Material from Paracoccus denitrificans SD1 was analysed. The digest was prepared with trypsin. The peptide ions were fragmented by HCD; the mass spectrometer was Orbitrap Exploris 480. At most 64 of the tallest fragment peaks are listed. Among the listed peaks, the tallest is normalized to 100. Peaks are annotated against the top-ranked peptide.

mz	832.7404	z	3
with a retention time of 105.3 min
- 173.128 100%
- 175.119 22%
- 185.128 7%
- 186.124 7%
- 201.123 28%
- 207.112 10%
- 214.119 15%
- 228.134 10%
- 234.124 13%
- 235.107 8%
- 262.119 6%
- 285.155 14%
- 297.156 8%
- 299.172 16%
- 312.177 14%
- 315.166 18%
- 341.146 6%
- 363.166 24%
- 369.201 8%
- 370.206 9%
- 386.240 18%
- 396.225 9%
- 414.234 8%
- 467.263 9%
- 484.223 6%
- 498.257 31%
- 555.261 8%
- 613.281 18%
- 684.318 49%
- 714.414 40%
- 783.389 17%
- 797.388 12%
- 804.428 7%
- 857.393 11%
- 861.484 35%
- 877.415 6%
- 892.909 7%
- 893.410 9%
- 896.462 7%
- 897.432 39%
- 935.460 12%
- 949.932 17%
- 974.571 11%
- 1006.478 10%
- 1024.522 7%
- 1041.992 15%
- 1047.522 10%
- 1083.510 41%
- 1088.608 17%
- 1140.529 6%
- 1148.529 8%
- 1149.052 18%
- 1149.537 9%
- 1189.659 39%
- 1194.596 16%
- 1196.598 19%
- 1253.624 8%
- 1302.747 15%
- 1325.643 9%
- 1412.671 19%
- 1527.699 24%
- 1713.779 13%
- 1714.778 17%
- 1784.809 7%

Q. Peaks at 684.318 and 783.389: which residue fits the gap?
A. Between the peaks lies a gap of 99.071, matching valine (V), for which the residue mass is 99.068.

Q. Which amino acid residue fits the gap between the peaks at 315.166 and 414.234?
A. The spacing comes out at 99.068. That corresponds to valine (V), residue mass 99.068.

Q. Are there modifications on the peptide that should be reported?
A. None to report.

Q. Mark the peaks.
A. 173.128 a2 | 684.318 y5 | 1083.510 y8 | 897.432 y7 | 498.257 y3 | 201.123 b2 | 1527.699 y12 | 175.119 y1 | 1412.671 y11 | 1196.598 y9 | 315.166 b4 | 386.240 a5 | 613.281 y4 | 783.389 y6 | 1714.778 y13+i | 949.932 y15^2 | 299.172 internal-ALN | 1041.992 y17^2 | 214.119 internal-NV | 312.177 y2 | 285.155 internal-NVA | 1713.779 y13 | 857.393 y13^2 | 228.134 internal-LN | 1006.478 y16^2 | 370.206 internal-ALNA | 893.410 y14^2+i | 396.225 b5-H2O | 467.263 b6-H2O | 1325.643 y10 | 297.156 b4-H2O | 414.234 b5 | 892.909 y14^2 | 185.128 internal-AL | 1784.809 y14 | 186.124 internal-NV-CO

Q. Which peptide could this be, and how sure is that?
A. SLGGVALNAWDSELWNVADWHR
P(correct): 99%

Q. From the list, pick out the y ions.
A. y1, y2, y3, y4, y5, y6, y7, y8, y9, y10, y11, y12, y13, y14, y15, y16 and y17.